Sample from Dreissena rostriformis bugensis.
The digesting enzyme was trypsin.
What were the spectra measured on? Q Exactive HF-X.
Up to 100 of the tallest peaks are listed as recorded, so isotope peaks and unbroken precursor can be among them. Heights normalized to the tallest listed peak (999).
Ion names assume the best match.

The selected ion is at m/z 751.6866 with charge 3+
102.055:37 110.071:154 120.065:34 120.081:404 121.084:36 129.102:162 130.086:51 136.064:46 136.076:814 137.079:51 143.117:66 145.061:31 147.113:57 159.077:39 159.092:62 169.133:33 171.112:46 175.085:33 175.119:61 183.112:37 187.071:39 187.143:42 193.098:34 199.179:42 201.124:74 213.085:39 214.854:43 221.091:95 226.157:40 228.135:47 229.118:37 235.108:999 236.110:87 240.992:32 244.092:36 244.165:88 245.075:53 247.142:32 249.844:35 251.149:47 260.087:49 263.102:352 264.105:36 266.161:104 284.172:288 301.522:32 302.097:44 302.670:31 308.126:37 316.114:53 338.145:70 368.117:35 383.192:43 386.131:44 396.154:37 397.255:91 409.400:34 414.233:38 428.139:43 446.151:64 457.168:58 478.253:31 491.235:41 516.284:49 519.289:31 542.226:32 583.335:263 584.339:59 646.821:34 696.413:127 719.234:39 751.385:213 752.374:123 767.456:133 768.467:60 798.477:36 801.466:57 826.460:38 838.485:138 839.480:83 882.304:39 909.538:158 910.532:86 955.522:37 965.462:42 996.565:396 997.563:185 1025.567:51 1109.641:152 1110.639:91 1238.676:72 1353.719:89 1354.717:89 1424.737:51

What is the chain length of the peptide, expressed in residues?
A total of 21 residues.

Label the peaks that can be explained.
147.11 is y1 +K, 284.17 is y2 +H, 397.26 is y3 +L, 583.34 is y4 +W, 696.41 is y5 +I, 767.46 is y6 +A, 838.49 is y7 +A, 909.54 is y8 +A, 996.57 is y9 +S, 1109.64 is y10 +L, 1238.68 is y11 +E, 1353.72 is y12 +D, 1424.74 is y13 +A, 263.10 is b2 +DF, 129.10 is y1-H2O, 130.09 is y1-NH3, 266.16 is y2-H2O, 235.11 is a2, 145.06 is GS internal, 159.08 is SA internal, 183.11 is LS-H2O internal, 187.07 is DA internal, 193.10 is YG-CO internal, 201.12 is LS internal, 221.09 is YG internal, 244.09 is GDA internal, 245.08 is DE internal, 251.15 is LH internal, 260.09 is SGD internal, 302.10 is DAD internal, 308.13 is YGS internal, 316.11 is ADE internal, 102.06 is imm E, 110.07 is imm H, 120.08 is imm F, 136.08 is imm Y, 159.09 is imm W, 121.08 is imm F isotope, 137.08 is imm Y isotope, 236.11 is a2 isotope, 264.11 is b2 isotope, 584.34 is y4 isotope, 768.47 is y6 isotope, 997.56 is y9 isotope, 1110.64 is y10 isotope, 1354.72 is y12 isotope

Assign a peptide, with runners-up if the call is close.
* DFYGSSGDADELSAAAIWLHK, probability 0.99

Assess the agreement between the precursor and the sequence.
Expected m/z 751.6868; deviation -0.3 ppm.

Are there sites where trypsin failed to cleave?
There are none.

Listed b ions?
b2.